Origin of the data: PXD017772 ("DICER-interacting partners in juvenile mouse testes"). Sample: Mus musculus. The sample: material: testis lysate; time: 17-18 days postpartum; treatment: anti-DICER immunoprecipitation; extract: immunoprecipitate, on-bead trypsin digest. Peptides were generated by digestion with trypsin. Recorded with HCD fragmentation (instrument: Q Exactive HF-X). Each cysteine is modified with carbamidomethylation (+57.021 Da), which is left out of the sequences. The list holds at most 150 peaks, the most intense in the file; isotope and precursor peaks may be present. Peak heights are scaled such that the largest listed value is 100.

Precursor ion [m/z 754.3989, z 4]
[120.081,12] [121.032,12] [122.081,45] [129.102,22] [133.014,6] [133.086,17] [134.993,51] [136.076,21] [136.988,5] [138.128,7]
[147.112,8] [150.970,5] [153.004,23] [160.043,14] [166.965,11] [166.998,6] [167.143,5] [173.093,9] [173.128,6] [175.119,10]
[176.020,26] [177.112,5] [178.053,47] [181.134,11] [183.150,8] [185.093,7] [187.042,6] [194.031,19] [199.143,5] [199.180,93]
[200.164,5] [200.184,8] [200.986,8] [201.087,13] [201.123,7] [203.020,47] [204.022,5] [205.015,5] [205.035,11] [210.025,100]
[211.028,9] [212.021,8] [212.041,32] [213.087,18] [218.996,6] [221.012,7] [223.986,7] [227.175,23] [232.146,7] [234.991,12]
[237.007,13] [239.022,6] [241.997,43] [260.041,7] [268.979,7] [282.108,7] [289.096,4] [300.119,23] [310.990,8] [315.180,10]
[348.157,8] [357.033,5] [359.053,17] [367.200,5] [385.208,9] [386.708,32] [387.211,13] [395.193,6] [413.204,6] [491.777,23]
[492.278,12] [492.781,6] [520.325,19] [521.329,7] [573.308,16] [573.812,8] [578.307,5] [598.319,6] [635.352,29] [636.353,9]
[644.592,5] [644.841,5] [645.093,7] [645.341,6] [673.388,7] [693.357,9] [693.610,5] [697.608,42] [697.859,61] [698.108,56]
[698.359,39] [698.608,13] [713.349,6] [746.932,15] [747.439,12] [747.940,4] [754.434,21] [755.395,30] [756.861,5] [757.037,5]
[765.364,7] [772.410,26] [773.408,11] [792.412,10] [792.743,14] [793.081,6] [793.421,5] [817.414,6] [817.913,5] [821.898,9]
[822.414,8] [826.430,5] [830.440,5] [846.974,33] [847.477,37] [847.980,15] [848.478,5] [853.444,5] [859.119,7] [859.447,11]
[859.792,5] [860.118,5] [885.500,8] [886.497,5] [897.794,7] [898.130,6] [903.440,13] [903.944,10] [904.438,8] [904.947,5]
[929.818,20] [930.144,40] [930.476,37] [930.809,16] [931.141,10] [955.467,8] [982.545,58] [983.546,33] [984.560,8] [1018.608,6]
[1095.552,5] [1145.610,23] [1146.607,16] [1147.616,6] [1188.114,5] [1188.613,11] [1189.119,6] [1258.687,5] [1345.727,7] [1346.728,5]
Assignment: LIPDSIGKDIEKACQSIYPLHDVFVR picked at isotope +1
Estimated probability: 0.75
Peak assignments: 120.081: imm. F; 136.076: imm. Y; 175.119: y1; 199.180: a2; 200.184: a2 isotope; 227.175: b2; 282.108: internal PDS-H2O; 300.119: internal PDS; 386.708: y6++; 387.211: y6++ isotope; 413.204: internal IPDS; 491.777: y8++; 492.278: y8++ isotope; 492.781: y8++ 2nd isotope; 520.325: y4; 521.329: y4 isotope; 573.308: y9++; 573.812: y9++ isotope; 598.319: internal PDSIGK; 635.352: y5; 636.353: y5 isotope; 697.608: y24++++; 697.859: y24++++ isotope; 698.108: y24++++ 2nd isotope; 698.359: y24++++ 3rd isotope; 772.410: y6; 773.408: y6 isotope; 792.412: y20+++; 792.743: y20+++ isotope; 793.081: y20+++ 2nd isotope; 793.421: y20+++ 3rd isotope; 817.414: y13++; 817.913: y13++ isotope; 826.430: b15-NH3++; 859.119: y22+++; 859.447: y22+++ isotope; 885.500: y7; 886.497: y7 isotope; 929.818: y24+++; 982.545: y8; 983.546: y8 isotope; 1095.552: y18++; 1145.610: y9; 1146.607: y9 isotope; 1147.616: y9 2nd isotope; 1188.114: y20++; 1188.613: y20++ isotope; 1189.119: y20++ 2nd isotope; 1258.687: y10; 1345.727: y11; 1346.728: y11 isotope